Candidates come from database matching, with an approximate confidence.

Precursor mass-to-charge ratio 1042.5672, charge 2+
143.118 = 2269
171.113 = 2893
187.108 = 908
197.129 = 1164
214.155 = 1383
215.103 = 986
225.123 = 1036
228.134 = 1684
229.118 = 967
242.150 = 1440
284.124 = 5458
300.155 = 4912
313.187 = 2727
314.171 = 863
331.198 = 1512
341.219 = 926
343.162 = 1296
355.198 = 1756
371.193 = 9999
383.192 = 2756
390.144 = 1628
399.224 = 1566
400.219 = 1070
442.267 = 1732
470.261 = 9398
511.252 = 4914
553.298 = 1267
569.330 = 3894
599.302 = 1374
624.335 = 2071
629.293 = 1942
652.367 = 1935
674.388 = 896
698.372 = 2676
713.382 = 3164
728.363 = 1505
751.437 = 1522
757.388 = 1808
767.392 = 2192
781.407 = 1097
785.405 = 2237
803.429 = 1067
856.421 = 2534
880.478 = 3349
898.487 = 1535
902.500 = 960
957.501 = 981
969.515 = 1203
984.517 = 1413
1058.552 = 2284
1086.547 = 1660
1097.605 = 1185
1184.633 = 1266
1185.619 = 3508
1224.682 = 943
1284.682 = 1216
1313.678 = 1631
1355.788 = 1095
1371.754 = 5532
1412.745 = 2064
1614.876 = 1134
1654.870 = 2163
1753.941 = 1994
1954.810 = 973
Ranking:
1) AVEAVVESLKPTFPADVQIA (near certain)
PTMs: none
Calculated mass: 2083.1201 Da
Precursor error: -0.1 ppm
Matched intensity: 72%
Bonds covered: 13 of 19
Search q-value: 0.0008
Precursor neutral mass: 2083.120 Da
Specificity: one end was not made by the enzyme
Ions assigned:
371.193 → b4
470.261 → b5
1371.754 → b13
284.124 → PAD internal
511.252 → PADVQ internal
300.155 → b3
569.330 → b6
880.478 → b9-H2O
713.382 → y7
171.113 → b2
383.192 → PADV internal
313.187 → y3-H2O
698.372 → b7
1058.552 → y10
143.118 → a2
785.405 → b8
767.392 → b8-H2O
1654.870 → b16
624.335 → PADVQI internal
1753.941 → b17
629.293 → PTFPAD internal
442.267 → a5
228.134 → VQ internal
399.224 → VEAV internal
898.487 → b9
331.198 → y3
242.150 → QI internal
214.155 → QI-CO internal
599.302 → y6-NH3
343.162 → DVQ internal
1614.876 → y15
215.103 → DV internal
229.118 → VE internal
1224.682 → b12
341.219 → VQI internal
187.108 → DV-CO internal
314.171 → y3-NH3

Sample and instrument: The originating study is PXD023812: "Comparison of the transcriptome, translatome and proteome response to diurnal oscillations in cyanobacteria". Sample origin: Synechocystis sp. PCC 6803 substr. GT-I. Recorded for this sample: strain: PCC 6803 substrain GT-I; material: cells; medium: BG-11; setting: turbidostat photobioreactor, artificial day-night light regime, 7% CO2. The digestion used trypsin. Fragment spectra were generated by HCD and measured on Q Exactive HF.